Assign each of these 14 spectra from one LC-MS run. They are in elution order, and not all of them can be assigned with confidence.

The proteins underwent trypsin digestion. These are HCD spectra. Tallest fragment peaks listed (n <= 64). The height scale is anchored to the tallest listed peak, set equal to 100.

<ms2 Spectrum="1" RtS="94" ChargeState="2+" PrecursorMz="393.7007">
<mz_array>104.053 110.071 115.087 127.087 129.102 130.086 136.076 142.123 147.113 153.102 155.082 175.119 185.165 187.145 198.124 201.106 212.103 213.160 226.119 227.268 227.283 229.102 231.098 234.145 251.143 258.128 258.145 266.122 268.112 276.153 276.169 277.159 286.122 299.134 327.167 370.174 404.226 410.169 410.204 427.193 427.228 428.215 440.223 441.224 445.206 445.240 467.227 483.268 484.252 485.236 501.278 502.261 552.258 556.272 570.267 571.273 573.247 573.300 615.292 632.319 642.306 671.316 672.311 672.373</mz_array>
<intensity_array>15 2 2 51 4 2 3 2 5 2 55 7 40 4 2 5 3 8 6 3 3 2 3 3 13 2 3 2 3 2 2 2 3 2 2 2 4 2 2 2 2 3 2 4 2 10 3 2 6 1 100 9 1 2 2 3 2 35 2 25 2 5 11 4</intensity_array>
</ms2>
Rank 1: GPMPQTR, 98%
Peak identities:
501.28 → y4+
155.08 → b2+
127.09 → a2+
632.32 → y5+
104.05 → M immonium
251.14 → y4++
175.12 → y1+
226.12 → int. PQ
484.25 → y4-NH3+
201.11 → int. PM-CO
404.23 → y3+
286.12 → b3+
268.11 → b3-H2O+
276.17 → y2+
229.10 → int. PM
258.13 → a3+
198.12 → int. PQ-CO
483.27 → y4-H2O+
615.29 → y5-NH3+
327.17 → int. PQT

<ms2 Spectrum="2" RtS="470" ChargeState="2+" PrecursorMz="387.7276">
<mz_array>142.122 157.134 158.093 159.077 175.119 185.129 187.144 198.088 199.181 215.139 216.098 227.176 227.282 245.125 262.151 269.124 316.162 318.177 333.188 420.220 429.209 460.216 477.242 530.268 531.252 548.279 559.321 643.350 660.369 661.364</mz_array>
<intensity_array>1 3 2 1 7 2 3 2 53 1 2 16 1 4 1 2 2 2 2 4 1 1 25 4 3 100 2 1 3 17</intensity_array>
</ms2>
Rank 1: LLAGSASR, 99%
Peak identities:
548.28 → y6+
199.18 → a2+
477.24 → y5+
661.36 → y7+
227.18 → b2+
175.12 → y1+
245.13 → y2-NH3+
530.27 → y6-H2O+
420.22 → y4+
157.13 → int. LA-CO
531.25 → y6-NH3+
158.09 → y1-NH3+
333.19 → y3+
216.10 → int. AGS
185.13 → int. LA
198.09 → int. AGS-H2O
316.16 → y3-NH3+
262.15 → y2+
460.22 → y5-NH3+
159.08 → int. SA
643.35 → y7-H2O+

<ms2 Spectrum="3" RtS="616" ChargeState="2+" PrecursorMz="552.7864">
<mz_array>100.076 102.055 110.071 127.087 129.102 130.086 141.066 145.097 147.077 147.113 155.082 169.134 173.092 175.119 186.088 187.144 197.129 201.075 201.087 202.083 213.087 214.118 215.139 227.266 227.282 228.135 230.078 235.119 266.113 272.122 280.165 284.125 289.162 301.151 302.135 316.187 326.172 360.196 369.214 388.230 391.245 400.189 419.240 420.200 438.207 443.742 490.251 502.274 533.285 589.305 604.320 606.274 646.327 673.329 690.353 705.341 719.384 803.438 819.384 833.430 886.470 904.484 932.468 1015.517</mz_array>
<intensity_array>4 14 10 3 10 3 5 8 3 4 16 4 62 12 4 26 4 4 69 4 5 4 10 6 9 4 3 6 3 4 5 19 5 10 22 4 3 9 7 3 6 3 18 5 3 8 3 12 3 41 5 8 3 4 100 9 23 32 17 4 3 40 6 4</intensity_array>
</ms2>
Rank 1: AETLTSNVNR, 99%
Peak identities:
690.35 → y6+
201.09 → b2+
173.09 → a2+
589.31 → y5+
904.48 → y8+
803.44 → y7+
187.14 → int. TL-CO
302.14 → b3+
284.13 → b3-H2O+
102.06 → E immonium
502.27 → y4+
175.12 → y1+
301.15 → int. SNV
215.14 → int. TL
443.74 → y8-H2O++
289.16 → y2+
673.33 → y6-NH3+
197.13 → int. TL-H2O
1015.52 → y9-H2O+
202.08 → int. SN
214.12 → int. NV
316.19 → int. TLT
886.47 → y8-H2O+
388.23 → y3+

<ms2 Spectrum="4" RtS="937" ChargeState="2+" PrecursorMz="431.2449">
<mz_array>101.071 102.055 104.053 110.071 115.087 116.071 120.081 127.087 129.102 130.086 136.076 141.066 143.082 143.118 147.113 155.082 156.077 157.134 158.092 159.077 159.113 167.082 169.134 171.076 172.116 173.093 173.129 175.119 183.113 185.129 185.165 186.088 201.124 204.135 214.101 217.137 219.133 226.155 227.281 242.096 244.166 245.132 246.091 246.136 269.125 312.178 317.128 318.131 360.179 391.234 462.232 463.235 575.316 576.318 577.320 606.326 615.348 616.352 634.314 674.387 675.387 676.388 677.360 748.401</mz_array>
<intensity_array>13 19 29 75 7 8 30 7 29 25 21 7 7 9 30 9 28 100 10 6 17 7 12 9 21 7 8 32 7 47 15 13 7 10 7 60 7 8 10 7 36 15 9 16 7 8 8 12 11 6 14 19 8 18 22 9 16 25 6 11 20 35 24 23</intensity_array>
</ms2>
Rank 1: LAANTFPK, 99%
Peak identities:
157.13 → a2+
185.13 → b2+
244.17 → y2+
120.08 → F immonium
147.11 → y1+
129.10 → y1-H2O+
130.09 → y1-NH3+
677.36 → y6+
748.40 → y7+
606.33 → y5+
226.16 → y2-H2O+
391.23 → y3+

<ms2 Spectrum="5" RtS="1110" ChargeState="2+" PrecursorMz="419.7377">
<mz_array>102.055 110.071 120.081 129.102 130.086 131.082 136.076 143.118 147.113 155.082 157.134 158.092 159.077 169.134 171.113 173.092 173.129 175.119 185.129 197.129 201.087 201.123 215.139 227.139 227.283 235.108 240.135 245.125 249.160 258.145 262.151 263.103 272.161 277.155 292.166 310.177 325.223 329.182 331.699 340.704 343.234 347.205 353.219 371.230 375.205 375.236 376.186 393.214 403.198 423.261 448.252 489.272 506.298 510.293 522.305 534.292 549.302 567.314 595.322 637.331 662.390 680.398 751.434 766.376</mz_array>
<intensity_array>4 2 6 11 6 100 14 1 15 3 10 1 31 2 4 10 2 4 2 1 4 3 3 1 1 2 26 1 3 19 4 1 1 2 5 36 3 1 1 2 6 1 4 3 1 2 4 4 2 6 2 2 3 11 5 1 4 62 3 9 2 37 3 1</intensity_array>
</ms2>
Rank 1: SAIGSLYK, 99%
Peak identities:
131.08 → a2+
567.31 → y5+
680.40 → y6+
310.18 → y2+
159.08 → b2+
240.14 → int. IGS-H2O
258.15 → int. IGS
147.11 → y1+
136.08 → Y immonium
129.10 → y1-H2O+
510.29 → y4+
157.13 → int. AI-CO
423.26 → y3+
130.09 → y1-NH3+
292.17 → y2-H2O+
549.30 → y5-H2O+
171.11 → int. IG
249.16 → int. LY-CO
751.43 → y7+
201.12 → int. SL
371.23 → int. IGSL
340.70 → y6++
277.16 → int. LY
185.13 → int. AI
173.13 → int. SL-CO
662.39 → y6-H2O+
272.16 → b3+
331.70 → y6-H2O++
143.12 → int. IG-CO
329.18 → b4+

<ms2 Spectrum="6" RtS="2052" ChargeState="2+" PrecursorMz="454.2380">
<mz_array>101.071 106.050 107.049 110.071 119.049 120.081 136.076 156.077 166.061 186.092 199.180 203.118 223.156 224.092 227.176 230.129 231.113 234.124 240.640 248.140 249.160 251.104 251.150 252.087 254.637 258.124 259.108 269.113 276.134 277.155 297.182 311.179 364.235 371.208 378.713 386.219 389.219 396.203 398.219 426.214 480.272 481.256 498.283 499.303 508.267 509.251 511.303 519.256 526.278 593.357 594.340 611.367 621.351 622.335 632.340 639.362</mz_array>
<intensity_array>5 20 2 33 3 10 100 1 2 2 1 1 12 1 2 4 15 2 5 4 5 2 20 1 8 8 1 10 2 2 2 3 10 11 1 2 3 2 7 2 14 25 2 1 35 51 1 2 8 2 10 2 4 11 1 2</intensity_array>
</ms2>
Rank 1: QFLHIYS, 95%
Peak identities:
136.08 → Y immonium
509.25 → b4-NH3+
508.27 → b4-H2O+
110.07 → H immonium
106.05 → y1+
251.15 → int. LH
223.16 → int. LH-CO
371.21 → b3-H2O+
622.34 → b5-NH3+
120.08 → F immonium
269.11 → y2+
364.24 → int. LHI
254.64 → b4-H2O++
526.28 → b4+
258.12 → b2-H2O+
398.22 → int. FLH
101.07 → a1+
249.16 → int. IY-CO
621.35 → b5-H2O+
248.14 → a2+
389.22 → b3+
311.18 → b5-H2O++
251.10 → y2-H2O+
498.28 → a4+
276.13 → b2+
519.26 → y4+
639.36 → b5+
277.16 → int. IY
611.37 → a5+
511.30 → int. FLHI
632.34 → y5+
259.11 → b2-NH3+

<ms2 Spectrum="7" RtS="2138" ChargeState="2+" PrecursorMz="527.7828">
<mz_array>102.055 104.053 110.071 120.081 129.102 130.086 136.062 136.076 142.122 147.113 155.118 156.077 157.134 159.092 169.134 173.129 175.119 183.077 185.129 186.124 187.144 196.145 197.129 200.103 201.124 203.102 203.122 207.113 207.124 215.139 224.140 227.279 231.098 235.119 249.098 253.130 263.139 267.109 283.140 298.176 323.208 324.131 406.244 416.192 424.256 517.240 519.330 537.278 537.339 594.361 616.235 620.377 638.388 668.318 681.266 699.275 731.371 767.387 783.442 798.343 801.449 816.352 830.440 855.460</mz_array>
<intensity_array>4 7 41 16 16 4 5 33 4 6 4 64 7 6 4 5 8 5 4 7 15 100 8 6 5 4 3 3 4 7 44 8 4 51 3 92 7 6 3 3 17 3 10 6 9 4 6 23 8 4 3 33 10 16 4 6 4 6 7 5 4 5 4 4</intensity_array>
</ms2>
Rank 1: unassigned

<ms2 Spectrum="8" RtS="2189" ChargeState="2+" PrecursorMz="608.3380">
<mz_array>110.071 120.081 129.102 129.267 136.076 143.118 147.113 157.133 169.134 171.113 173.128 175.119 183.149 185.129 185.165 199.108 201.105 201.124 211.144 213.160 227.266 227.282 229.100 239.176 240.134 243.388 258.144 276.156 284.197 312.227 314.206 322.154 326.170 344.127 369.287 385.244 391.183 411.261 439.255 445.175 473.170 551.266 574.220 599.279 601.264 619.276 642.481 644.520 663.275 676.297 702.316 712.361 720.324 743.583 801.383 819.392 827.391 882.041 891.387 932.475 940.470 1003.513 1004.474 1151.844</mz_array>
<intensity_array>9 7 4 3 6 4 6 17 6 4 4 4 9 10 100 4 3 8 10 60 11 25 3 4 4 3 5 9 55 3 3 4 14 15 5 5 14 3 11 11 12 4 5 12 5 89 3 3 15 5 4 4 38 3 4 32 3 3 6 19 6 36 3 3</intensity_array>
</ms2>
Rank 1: IVAIVTPMDEK, 75%; IVALVTPMDEK, 20%
The sequence fits with Ile and with Leu.
Peak identities (top candidate):
185.17 → a2+
619.28 → y5+
213.16 → b2+
284.20 → b3+
720.32 → y6+
1003.51 → y9+
819.39 → y7+
932.48 → y8+
157.13 → int. AI-CO
344.13 → int. PMD
391.18 → y3+
473.17 → int. PMDE
445.18 → int. TPMD
185.13 → int. AI
276.16 → y2+
201.12 → int. VT
147.11 → y1+
601.26 → y5-H2O+
385.24 → int. AIVT
258.14 → y2-H2O+
801.38 → y7-H2O+
129.10 → y1-H2O+
171.11 → int. VA
199.11 → int. TP
143.12 → int. VA-CO
173.13 → int. VT-CO
702.32 → y6-H2O+
314.21 → int. IVT
201.11 → int. PM-CO
229.10 → int. PM
411.26 → int. IVTP

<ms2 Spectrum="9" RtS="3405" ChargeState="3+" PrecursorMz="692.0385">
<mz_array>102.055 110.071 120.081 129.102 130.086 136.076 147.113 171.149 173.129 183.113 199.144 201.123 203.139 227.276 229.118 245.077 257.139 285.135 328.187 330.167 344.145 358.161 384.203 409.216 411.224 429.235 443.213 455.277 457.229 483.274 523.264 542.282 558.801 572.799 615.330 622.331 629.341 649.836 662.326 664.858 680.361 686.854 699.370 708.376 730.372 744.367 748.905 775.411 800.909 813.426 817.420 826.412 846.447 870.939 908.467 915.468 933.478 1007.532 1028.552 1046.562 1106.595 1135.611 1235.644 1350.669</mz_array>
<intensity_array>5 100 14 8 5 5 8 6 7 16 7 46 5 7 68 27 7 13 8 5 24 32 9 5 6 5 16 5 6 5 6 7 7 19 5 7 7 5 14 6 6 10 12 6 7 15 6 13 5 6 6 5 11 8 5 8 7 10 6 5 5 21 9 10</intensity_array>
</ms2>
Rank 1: IDEVVVFHPLGEQHIASIA, 80%
Peak identities:
110.07 → H immonium
229.12 → b2+
201.12 → a2+
358.16 → b3+
344.15 → int. DEV
1135.61 → y11+
443.21 → int. DEVV
120.08 → F immonium
662.33 → int. PLGEQH
384.20 → int. VFH
328.19 → int. EVV
457.23 → b4+
483.27 → int. VVFH
800.91 → b14++
102.06 → E immonium
203.14 → y2+
429.24 → a4+
330.17 → a3+
409.22 → int. HIAS

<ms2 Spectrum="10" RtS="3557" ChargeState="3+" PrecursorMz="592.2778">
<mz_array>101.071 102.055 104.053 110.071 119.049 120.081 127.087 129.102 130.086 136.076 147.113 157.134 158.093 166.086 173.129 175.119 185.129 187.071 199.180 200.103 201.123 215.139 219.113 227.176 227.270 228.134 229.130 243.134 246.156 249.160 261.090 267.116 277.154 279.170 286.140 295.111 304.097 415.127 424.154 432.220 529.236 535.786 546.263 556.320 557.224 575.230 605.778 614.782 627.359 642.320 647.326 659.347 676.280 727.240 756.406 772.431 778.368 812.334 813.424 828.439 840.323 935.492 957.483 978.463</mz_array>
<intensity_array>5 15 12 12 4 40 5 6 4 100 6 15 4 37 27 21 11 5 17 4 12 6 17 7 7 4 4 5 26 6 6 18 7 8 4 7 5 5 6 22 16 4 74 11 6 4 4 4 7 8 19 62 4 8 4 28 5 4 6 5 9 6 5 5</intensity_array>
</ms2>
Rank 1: YMEMGDLYLINGEAR, 99%
Peak identities:
136.08 → Y immonium
546.26 → y5+
659.35 → y6+
772.43 → y7+
246.16 → y2+
432.22 → y4+
175.12 → y1+
267.12 → a2+
199.18 → int. LI-CO
529.24 → y5-NH3+
102.06 → E immonium
104.05 → M immonium
840.32 → b7+
727.24 → b6+
642.32 → y6-NH3+
295.11 → b2+
227.18 → int. LI
277.15 → int. LY
935.49 → y8+
424.15 → b3+
261.09 → int. ME
249.16 → int. LY-CO
304.10 → int. MGD
187.07 → int. GE
286.14 → int. GDL
229.13 → y2-NH3+
228.13 → int. IN
158.09 → y1-NH3+
812.33 → a7+

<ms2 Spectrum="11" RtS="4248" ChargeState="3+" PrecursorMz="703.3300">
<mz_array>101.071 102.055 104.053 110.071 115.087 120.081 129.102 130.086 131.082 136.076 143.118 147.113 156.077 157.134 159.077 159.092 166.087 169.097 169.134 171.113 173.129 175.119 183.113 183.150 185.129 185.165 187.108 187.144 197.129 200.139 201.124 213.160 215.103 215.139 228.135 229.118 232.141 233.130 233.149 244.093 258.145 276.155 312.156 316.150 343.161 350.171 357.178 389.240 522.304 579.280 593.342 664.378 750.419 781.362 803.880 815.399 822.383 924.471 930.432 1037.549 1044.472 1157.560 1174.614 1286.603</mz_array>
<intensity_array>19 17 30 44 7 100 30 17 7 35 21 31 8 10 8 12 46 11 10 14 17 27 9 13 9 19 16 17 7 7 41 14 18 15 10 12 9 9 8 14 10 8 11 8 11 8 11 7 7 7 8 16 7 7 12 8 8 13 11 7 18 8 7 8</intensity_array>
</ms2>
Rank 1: VDMDQVMN(+0.98)HLFATTDLEK, 65%; VDMDQ(+0.98)VMNHLFATTDLEK, 20%
The peaks do not settle the modification site.
Peak identities (top candidate):
120.08 → F immonium
110.07 → H immonium
147.11 → y1+
129.10 → y1-H2O+
104.05 → M immonium
101.07 → Q immonium
215.10 → b2+
102.06 → E immonium
130.09 → y1-NH3+
187.11 → a2+
924.47 → y8+
343.16 → int. DQV
258.15 → y2-H2O+
815.40 → y14-H2O++
276.16 → y2+
1174.61 → y10+
1037.55 → y9+
389.24 → y3+

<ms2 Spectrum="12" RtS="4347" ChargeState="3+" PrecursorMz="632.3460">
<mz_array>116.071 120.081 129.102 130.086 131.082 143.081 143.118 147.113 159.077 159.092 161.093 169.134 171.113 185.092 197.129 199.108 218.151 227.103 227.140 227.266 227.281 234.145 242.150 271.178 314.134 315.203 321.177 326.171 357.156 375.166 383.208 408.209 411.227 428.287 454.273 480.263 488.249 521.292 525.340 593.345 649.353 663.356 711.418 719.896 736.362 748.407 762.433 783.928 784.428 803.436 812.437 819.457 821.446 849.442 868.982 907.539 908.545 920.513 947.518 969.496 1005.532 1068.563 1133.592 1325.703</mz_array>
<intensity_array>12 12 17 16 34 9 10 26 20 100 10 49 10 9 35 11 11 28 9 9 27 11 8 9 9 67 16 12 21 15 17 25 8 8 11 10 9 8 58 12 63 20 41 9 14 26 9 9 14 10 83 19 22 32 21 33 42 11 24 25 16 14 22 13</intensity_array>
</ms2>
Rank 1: STWLSSPEVPVWPLPAK picked at isotope +1, 99%
Peak identities:
159.09 → W immonium
315.20 → y3+
525.34 → y5+
908.55 → y8+ isotope
711.42 → y6+
907.54 → y8+
147.11 → y1+
357.16 → b3-H2O+
129.10 → y1-H2O+
383.21 → int. PVW
130.09 → y1-NH3+
375.17 → b3+
593.35 → int. PVWPL
326.17 → int. PEV
454.27 → y8++
218.15 → y2+
161.09 → a2+
480.26 → int. PVWP
488.25 → b4+
314.13 → int. SPE
428.29 → y4+

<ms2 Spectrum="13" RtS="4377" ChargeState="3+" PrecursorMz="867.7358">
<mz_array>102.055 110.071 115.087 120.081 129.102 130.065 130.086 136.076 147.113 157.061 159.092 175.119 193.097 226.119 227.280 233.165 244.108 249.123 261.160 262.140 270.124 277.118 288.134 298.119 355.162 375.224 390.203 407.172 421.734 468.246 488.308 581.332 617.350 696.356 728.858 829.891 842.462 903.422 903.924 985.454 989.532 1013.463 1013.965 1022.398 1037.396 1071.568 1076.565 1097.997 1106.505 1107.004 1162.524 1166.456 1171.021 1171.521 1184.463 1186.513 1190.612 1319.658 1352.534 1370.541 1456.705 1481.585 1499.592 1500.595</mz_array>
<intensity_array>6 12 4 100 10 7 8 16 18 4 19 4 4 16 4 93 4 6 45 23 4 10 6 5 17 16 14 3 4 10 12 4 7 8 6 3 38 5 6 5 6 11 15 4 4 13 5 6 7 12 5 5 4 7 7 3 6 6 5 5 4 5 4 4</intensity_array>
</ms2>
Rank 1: LFEWGYFSDHENSFPQELLDK, 99%
Peak identities:
120.08 → F immonium
233.17 → a2+
261.16 → b2+
842.46 → y7+
262.14 → y2+
159.09 → W immonium
147.11 → y1+
355.16 → int. PQE
136.08 → Y immonium
226.12 → int. PQ
375.22 → y3+
1013.97 → y17++ isotope
390.20 → b3+
488.31 → y4+
1107.00 → y18++ isotope
110.07 → H immonium
1013.46 → y17++
129.10 → y1-H2O+
277.12 → int. FE
468.25 → int. PQEL
696.36 → int. PQELLD
130.09 → y1-NH3+
1106.51 → y18++
1171.52 → y19++ isotope
617.35 → y5+
1190.61 → y10+
249.12 → int. FE-CO
989.53 → y8+
903.92 → y15++ isotope
728.86 → y12++
102.06 → E immonium
1098.00 → y18-NH3++
1319.66 → y11+
903.42 → y15++
1076.57 → y9+
1456.71 → y12+
421.73 → y7++
581.33 → int. PQELL
1171.02 → y19++
244.11 → int. WG
407.17 → int. WGY
829.89 → y14++

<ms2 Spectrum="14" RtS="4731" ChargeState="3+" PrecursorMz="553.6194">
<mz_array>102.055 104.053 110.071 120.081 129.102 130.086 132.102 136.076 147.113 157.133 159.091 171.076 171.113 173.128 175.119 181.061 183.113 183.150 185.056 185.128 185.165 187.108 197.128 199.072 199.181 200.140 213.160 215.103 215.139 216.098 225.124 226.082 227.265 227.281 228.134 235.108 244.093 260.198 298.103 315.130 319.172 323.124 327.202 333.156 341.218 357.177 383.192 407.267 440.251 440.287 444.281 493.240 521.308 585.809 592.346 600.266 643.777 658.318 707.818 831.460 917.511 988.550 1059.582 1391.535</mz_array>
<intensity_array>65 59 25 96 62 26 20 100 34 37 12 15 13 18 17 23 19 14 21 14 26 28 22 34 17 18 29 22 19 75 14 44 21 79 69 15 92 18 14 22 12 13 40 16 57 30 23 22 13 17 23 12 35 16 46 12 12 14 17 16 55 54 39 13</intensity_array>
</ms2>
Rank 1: NELNEAAET(-18.01)LANFLK, 60%; NELNEAAE(-18.01)TLANFLK, 30%
The peaks do not settle the modification site.
Peak identities (top candidate):
120.08 → F immonium
244.09 → b2+
216.10 → a2+
102.06 → E immonium
129.10 → y1-H2O+
917.51 → y8+
988.55 → y9+
592.35 → y5+
226.08 → b2-H2O+
1059.58 → y10+
521.31 → y4+
147.11 → y1+
357.18 → b3+
130.09 → y1-NH3+
315.13 → int. NEA
407.27 → y3+
260.20 → y2+
333.16 → int. ANF
585.81 → y11-H2O++
600.27 → b5+